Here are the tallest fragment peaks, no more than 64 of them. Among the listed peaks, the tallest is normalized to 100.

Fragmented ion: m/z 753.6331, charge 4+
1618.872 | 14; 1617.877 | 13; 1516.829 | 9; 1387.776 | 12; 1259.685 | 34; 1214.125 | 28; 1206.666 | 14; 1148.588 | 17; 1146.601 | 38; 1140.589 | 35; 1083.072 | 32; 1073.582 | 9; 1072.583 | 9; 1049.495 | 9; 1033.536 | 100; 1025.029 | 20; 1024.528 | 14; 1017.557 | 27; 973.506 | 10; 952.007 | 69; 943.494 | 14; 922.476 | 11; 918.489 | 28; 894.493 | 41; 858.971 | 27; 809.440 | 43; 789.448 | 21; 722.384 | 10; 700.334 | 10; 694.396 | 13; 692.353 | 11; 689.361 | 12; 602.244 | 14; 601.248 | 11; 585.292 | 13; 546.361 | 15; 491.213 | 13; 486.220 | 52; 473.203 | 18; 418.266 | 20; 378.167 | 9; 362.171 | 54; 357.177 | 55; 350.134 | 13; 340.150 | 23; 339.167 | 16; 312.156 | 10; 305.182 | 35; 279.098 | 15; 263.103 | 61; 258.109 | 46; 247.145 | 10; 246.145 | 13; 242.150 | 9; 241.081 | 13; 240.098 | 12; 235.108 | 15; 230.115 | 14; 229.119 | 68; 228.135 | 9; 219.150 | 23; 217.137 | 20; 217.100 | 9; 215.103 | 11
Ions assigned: 305.182 -> y3 +TGK, 418.266 -> y4 +I, 546.361 -> y5 +K, 789.448 -> y7 +NE, 918.489 -> y8 +E, 1017.557 -> y9 +V, 1146.601 -> y10 +E, 1259.685 -> y11 +I, 1387.776 -> y12 +K, 694.396 -> y12^2+, 1516.829 -> y13 +E, 1617.877 -> y14 +T, 809.440 -> y14^2+, 858.971 -> y15^2+ +V, 894.493 -> y16^2+ +A, 952.007 -> y17^2+ +D, 1033.536 -> y18^2+ +Y, 689.361 -> y18^3+, 1083.072 -> y19^2+ +V, 722.384 -> y19^3+, 1140.589 -> y20^2+ +D, 1214.125 -> y21^2+ +F, 229.119 -> b2 +DL, 357.177 -> b3 +Q, 486.220 -> b4 +E, 585.292 -> b5 +V, 943.494 -> y17-NH3^2+, 1024.528 -> y18-H2O^2+, 1025.029 -> y18-NH3^2+, 339.167 -> b3-H2O, 340.150 -> b3-NH3, 215.103 -> internal DV, 219.150 -> internal VF-CO, 230.115 -> internal QE-CO, 235.108 -> internal FD-CO, 240.098 -> internal QE-H2O, 242.150 -> internal LQ, 247.145 -> internal VF, 258.109 -> internal QE, 263.103 -> internal FD, 279.098 -> internal YD, 350.134 -> internal YDA, 362.171 -> internal VFD, 378.167 -> internal DVY, 491.213 -> internal EVFD, 1618.872 -> y14 13C
Top hit: DLQEVFDVYDAVTEKIEVENEKITGK (0.99)
Modified residues: none | Monoisotopic mass: 3010.5023 Da | Mass error: +0.3 ppm | Explained intensity: 85% | Bond coverage: 21 of 25 | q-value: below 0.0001

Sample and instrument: The biological material was derived from Maribacter sp. MAR_2009_72. Proteolytic enzyme: trypsin. Spectra were recorded on Q Exactive HF using HCD fragmentation.